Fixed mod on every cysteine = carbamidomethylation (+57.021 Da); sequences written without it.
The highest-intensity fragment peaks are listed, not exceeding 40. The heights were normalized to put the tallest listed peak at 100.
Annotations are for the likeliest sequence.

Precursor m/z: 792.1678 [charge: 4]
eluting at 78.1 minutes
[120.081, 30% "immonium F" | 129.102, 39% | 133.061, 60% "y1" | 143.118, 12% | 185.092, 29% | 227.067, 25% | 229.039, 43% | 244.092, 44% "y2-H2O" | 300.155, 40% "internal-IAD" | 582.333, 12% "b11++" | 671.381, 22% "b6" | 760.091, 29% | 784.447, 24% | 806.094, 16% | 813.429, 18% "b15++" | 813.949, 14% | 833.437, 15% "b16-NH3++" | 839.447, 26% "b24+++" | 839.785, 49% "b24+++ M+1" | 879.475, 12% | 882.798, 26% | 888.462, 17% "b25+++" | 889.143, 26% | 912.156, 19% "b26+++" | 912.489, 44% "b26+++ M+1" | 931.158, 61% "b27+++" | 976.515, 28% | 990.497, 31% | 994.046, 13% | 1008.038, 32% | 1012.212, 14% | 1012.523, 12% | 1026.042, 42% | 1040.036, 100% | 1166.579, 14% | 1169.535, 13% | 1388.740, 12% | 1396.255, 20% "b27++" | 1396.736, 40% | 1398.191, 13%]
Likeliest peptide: KSRIADLPPANPDHIGGYRLATATFAGIEN
Match probability: 0.90
Modifications: none
Molecular formula: C140H221N41O43
Theoretical neutral mass: 3164.6367 Da
Error: +1.7 ppm
Backbone bonds with an ion: 8 of 29
Source protein: Electrogenic aspartate/glutamate antiporter SLC25A12, mitochondrial (SLC25A12, O75746)
Taxon: Homo sapiens
Precursor neutral mass: 3164.642 Da
Order not shown by the fragments: K1-D6, L7-N11, P12-I15, G16-T24, I28-E29

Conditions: The biological source of the sample is Homo sapiens. Recorded for this sample: material: frontal cortex; clinical group: Alzheimer's disease. Proteolysis was carried out with Lys-N. Data were collected with HCD fragmentation on Orbitrap Eclipse.